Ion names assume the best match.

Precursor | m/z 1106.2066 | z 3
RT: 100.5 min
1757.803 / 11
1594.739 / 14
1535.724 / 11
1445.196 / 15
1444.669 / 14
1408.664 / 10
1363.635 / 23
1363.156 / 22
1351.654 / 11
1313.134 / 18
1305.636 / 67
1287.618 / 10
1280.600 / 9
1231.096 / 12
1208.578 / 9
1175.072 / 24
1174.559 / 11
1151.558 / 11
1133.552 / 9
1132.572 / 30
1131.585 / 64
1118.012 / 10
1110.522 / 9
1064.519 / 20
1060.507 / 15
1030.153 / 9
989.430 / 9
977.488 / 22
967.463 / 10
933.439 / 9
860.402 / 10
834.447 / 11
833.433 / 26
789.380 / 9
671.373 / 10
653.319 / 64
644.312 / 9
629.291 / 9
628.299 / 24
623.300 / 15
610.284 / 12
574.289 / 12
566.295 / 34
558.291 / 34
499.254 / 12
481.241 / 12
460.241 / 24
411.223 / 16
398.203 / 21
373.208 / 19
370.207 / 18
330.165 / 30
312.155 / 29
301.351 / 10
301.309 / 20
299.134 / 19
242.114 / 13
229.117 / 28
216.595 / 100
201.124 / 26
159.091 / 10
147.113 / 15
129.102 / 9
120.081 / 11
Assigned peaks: 147.113 -> y1+ +K, 558.291 -> y5+, 671.373 -> y6+ +L, 1131.585 -> y10+, 566.295 -> y10++, 789.380 -> y14++, 967.463 -> y17++ +SRL, 1060.507 -> y19++ +GE, 1118.012 -> y20++ +D, 1174.559 -> y21++ +L, 1231.096 -> y22++ +L, 1363.156 -> y24++ +TY, 1444.669 -> y25++ +Y, 229.117 -> b2+ +VE, 330.165 -> b3+ +T, 129.102 -> y1-H2O+, 460.241 -> y8-H2O++, 1535.724 -> y27-H2O++, 312.155 -> b3-H2O+, 411.223 -> b4-H2O+, 574.289 -> b5-H2O+, 1133.552 -> b20-NH3++, 201.124 -> a2+
Putative IDs: {"VETVYTYLLDGESRLVCEDPPHELPQEGK": "almost certain"}
Modifications: none
Calculated monoisotopic mass: 3315.5969 Da
Mass error: +0.3 ppm
Explained intensity: 37%
Bond coverage: 14 of 28
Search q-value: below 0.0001
Measured neutral mass: 3315.598 Da

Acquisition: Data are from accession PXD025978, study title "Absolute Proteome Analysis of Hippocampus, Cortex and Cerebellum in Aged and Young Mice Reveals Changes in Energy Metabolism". Sample species: Mus musculus. Proteins were proteolysed with trypsin. Setup: Q Exactive HF, HCD.